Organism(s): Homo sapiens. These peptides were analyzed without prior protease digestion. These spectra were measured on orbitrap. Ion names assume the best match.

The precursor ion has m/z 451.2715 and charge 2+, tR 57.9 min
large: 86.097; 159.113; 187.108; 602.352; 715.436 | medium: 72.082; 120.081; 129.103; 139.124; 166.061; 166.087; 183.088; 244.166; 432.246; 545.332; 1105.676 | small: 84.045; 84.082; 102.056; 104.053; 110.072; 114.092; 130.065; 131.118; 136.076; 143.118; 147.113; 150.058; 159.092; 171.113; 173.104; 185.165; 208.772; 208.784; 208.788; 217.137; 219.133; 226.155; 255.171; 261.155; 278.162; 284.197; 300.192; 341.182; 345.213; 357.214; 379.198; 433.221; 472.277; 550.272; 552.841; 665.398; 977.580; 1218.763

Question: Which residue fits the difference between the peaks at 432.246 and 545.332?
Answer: The match is leucine or isoleucine (L/I): gap 113.086, residue mass 113.084.

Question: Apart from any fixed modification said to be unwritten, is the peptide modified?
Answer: Negative.

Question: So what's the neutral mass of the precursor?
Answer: In daltons, 900.528, from (m/z − 1.00728) × 2.

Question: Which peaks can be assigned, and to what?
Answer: 147.113 [y1], 244.166 [y2], 345.213 [y3], 432.246 [y4], 545.332 [y5], 602.352 [y6], 715.436 [y7], 187.108 [b2], 300.192 [b3], 357.214 [b4], 129.103 [y1-18], 226.155 [y2-18], 159.113 [a2], 143.118 [internal-LG-28], 171.113 [internal-LG], 284.197 [internal-LGI], 72.082 [immonium V], 84.082 [immonium K-17], 86.097 [immonium L/I]

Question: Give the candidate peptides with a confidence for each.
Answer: SVLGISTPK (near certain, 99%)

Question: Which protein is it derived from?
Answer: Protein FAM177A1 (FAM177A1, Q8N128), residues 123 to 131.

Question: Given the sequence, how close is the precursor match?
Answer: Taking 451.2713 as the calculated m/z, the error equals +0.5 ppm.

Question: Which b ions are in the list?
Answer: b2, b3 and b4.

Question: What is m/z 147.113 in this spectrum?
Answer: The signal at m/z 147.113 corresponds to y1, namely the last residue (K), charge 1+.